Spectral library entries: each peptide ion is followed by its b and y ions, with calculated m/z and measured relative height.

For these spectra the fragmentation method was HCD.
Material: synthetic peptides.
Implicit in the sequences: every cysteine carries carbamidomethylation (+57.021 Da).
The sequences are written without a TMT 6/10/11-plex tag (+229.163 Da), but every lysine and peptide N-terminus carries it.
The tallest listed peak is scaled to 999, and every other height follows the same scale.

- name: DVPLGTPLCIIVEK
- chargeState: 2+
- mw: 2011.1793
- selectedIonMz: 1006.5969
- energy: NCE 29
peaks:
345.197 → 340 = b(1)+
376.276 → 250 = y(1)+
444.266 → 999 = b(2)+
505.318 → 200 = y(2)+
541.318 → 50 = b(3)+
600.865 → 40 = y(8)++
604.387 → 200 = y(3)+
654.402 → 190 = b(4)+
711.424 → 120 = b(5)+
717.471 → 130 = y(4)+
784.968 → 430 = y(12)++
812.472 → 450 = b(6)+
830.555 → 60 = y(5)+
834.502 → 80 = y(13)++
990.586 → 90 = y(6)+
1022.608 → 60 = b(8)+
1103.670 → 20 = y(7)+
1182.639 → 60 = b(9)+
1200.722 → 549 = y(8)+
1295.723 → 80 = b(10)+
1301.770 → 80 = y(9)+
1358.792 → 170 = y(10)+
1408.807 → 100 = b(11)+
1471.876 → 30 = y(11)+
1507.876 → 80 = b(12)+
1568.928 → 679 = y(12)+
1636.918 → 100 = b(13)+
1667.997 → 70 = y(13)+

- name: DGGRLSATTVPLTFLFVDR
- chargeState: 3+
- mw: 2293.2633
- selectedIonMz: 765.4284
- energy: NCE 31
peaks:
175.119 → 539 = y(1)+
290.146 → 30 = y(2)+
308.174 → 70 = b(4)++
345.197 → 70 = b(1)+
364.716 → 20 = b(5)++
389.214 → 30 = y(3)+
408.232 → 40 = b(6)++
443.751 → 50 = b(7)++
494.275 → 60 = b(8)++
536.283 → 100 = y(4)+
544.799 → 300 = b(9)++
554.313 → 250 = y(9)++
594.333 → 879 = b(10)++
603.848 → 20 = y(10)++
642.859 → 80 = b(11)++
649.367 → 100 = y(5)+
699.401 → 170 = b(12)++
728.425 → 30 = b(5)+
749.925 → 240 = b(13)++
796.435 → 130 = y(6)+
815.457 → 30 = b(6)+
823.459 → 210 = b(14)++
880.001 → 190 = b(15)++
897.483 → 280 = y(7)+
953.535 → 100 = b(16)++
975.544 → 150 = y(18)++
1003.070 → 50 = b(17)++
1010.567 → 110 = y(8)+
1060.583 → 370 = b(18)++
1088.590 → 60 = b(9)+
1107.620 → 999 = y(9)+
1187.658 → 220 = b(10)+
1206.688 → 60 = y(10)+
1307.736 → 30 = y(11)+
1397.795 → 10 = b(12)+
1408.783 → 20 = y(12)+
1479.821 → 20 = y(13)+
1566.853 → 10 = y(14)+
1679.937 → 10 = y(15)+

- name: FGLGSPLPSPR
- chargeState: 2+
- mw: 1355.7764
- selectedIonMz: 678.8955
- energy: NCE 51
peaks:
175.119 → 533 = y(1)+
272.172 → 466 = y(2)+
359.204 → 44 = y(3)+
377.239 → 577 = b(1)+
434.260 → 955 = b(2)+
456.257 → 333 = y(4)+
547.344 → 577 = b(3)+
569.341 → 22 = y(5)+
604.366 → 999 = b(4)+
666.393 → 155 = y(6)+
691.398 → 888 = b(5)+
753.425 → 44 = y(7)+
788.450 → 44 = b(6)+
810.447 → 67 = y(8)+
901.534 → 44 = b(7)+
980.552 → 44 = y(10)+

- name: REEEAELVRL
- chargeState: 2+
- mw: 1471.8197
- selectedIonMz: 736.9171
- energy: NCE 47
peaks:
132.102 → 40 = y(1)+
288.203 → 150 = y(2)+
386.271 → 280 = b(1)+
387.271 → 430 = y(3)+
422.722 → 280 = b(5)++
487.243 → 999 = b(6)++
500.355 → 170 = y(4)+
515.314 → 80 = b(2)+
543.785 → 170 = b(7)++
544.285 → 50 = y(9)++
593.319 → 80 = b(8)++
629.398 → 20 = y(5)+
644.357 → 110 = b(3)+
671.370 → 30 = b(9)++
700.435 → 110 = y(6)+
773.399 → 240 = b(4)+
829.478 → 60 = y(7)+
844.436 → 130 = b(5)+
958.520 → 50 = y(8)+
973.479 → 509 = b(6)+
1086.563 → 100 = b(7)+
1087.563 → 60 = y(9)+

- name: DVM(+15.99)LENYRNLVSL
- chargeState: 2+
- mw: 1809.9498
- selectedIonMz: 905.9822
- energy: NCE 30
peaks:
345.197 → 749 = b(1)+
444.266 → 375 = b(2)+
591.301 → 125 = b(3)+
633.821 → 250 = b(8)++
690.843 → 125 = b(9)++
747.385 → 375 = b(10)++
796.919 → 999 = b(11)++
833.428 → 250 = b(5)+
840.435 → 500 = b(12)++
864.494 → 125 = y(7)+
947.471 → 125 = b(6)+
978.537 → 375 = y(8)+
1107.579 → 250 = y(9)+
1220.663 → 250 = y(10)+
1367.699 → 125 = y(11)+
1466.767 → 250 = y(12)+
1592.830 → 125 = b(11)+

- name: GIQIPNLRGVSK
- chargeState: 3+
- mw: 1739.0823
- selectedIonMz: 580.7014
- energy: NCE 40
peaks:
287.192 → 220 = b(1)+
376.276 → 150 = y(1)+
388.253 → 30 = y(5)++
400.276 → 320 = b(2)+
444.795 → 60 = y(6)++
463.308 → 360 = y(2)+
528.334 → 999 = b(3)+
550.343 → 200 = y(8)++
561.353 → 110 = b(8)++
562.376 → 90 = y(3)+
589.864 → 30 = b(9)++
606.885 → 70 = y(9)++
619.398 → 490 = y(4)+
639.398 → 20 = b(10)++
641.418 → 649 = b(4)+
670.914 → 120 = y(10)++
682.914 → 30 = b(11)++
727.456 → 60 = y(11)++
738.471 → 10 = b(5)+
775.499 → 20 = y(5)+
852.514 → 170 = b(6)+
888.583 → 10 = y(6)+
965.598 → 40 = b(7)+
1002.626 → 20 = y(7)+
1099.678 → 240 = y(8)+
1212.763 → 40 = y(9)+
1340.821 → 20 = y(10)+

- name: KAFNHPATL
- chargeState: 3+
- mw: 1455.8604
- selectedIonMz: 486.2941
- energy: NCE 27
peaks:
233.150 → 80 = y(2)+
401.239 → 170 = y(4)+
460.292 → 130 = b(4)++
528.821 → 999 = b(5)++
612.866 → 50 = b(7)++
919.577 → 10 = b(4)+